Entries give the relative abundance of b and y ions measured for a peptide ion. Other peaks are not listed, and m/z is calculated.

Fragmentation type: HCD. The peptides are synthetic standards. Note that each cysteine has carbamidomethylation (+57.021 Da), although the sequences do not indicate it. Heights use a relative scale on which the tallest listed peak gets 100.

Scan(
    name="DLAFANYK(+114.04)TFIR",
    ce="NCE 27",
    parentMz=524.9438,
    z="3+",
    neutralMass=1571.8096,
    m_z=np.array([175.119, 229.118, 288.203, 300.155, 389.732, 435.271, 471.264, 528.285, 536.319, 563.804, 637.338, 672.857, 778.457, 941.520, 1055.563, 1126.600]),
    I=np.array([25, 100, 12, 32, 4, 23, 12, 16, 67, 28, 41, 56, 41, 31, 26, 20]),
    ion=["y1+", "b2+", "y2+", "b3+", "y5++", "y3+", "y6++", "y7++", "y4+", "y8++", "y9++", "y10++", "y5+", "y6+", "y7+", "y8+"]
)

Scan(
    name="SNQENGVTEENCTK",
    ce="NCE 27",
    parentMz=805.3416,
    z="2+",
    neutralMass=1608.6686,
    m_z=np.array([147.113, 202.082, 248.160, 330.141, 408.191, 459.183, 522.234, 573.226, 630.248, 651.277, 704.804, 729.316, 761.826, 780.319, 881.367, 980.435, 1037.457, 1151.500, 1280.542, 1408.601]),
    I=np.array([6, 19, 9, 27, 11, 27, 22, 4, 3, 28, 9, 5, 1, 31, 100, 18, 34, 24, 14, 2]),
    ion=["y1+", "b2+", "y2+", "b3+", "y3+", "b4+", "y4+", "b5+", "b6+", "y5+", "y12++", "b7+", "y13++", "y6+", "y7+", "y8+", "y9+", "y10+", "y11+", "y12+"]
)

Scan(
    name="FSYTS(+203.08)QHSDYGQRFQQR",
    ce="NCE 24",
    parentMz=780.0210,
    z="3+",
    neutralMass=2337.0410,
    m_z=np.array([235.108, 499.219, 541.778, 642.808, 711.337, 775.366, 920.422, 970.946, 1052.478, 1082.549, 1256.507]),
    I=np.array([15, 5, 100, 17, 43, 24, 14, 17, 14, 30, 9]),
    ion=["b2+", "b4+", "y8++", "y10++", "y11++", "y12++", "y13++", "y14++", "y15++", "y8+", "b9+"]
)

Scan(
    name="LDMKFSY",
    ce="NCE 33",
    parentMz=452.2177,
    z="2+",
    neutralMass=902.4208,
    m_z=np.array([182.081, 229.118, 269.113, 416.182, 544.277, 635.322, 675.317, 722.354, 790.344]),
    I=np.array([92, 78, 47, 29, 100, 14, 96, 13, 91]),
    ion=["y1+", "b2+", "y2+", "y3+", "y4+", "b5+", "y5+", "b6+", "y6+"]
)

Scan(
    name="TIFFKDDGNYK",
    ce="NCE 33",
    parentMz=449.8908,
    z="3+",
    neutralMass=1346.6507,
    m_z=np.array([147.113, 215.139, 310.176, 420.198, 424.219, 481.241, 493.733, 567.267, 596.267, 623.809, 711.294, 839.389, 986.458, 1133.526]),
    I=np.array([26, 33, 24, 56, 4, 38, 49, 60, 31, 3, 100, 88, 24, 2]),
    ion=["y1+", "b2+", "y2+", "y7++", "y3+", "y4+", "y8++", "y9++", "y5+", "y10++", "y6+", "y7+", "y8+", "y9+"]
)

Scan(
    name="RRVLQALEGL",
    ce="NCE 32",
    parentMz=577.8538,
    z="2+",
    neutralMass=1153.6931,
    m_z=np.array([132.102, 189.123, 318.166, 327.214, 362.732, 412.278, 419.275, 483.796, 512.307, 525.362, 653.421, 724.458, 837.542, 966.584, 998.599]),
    I=np.array([12, 18, 5, 11, 25, 2, 28, 100, 26, 4, 2, 7, 5, 4, 2]),
    ion=["y1+", "y2+", "y3+", "b5++", "b6++", "b3+", "b7++", "b8++", "b9++", "b4+", "b5+", "b6+", "b7+", "b8+", "y9+"]
)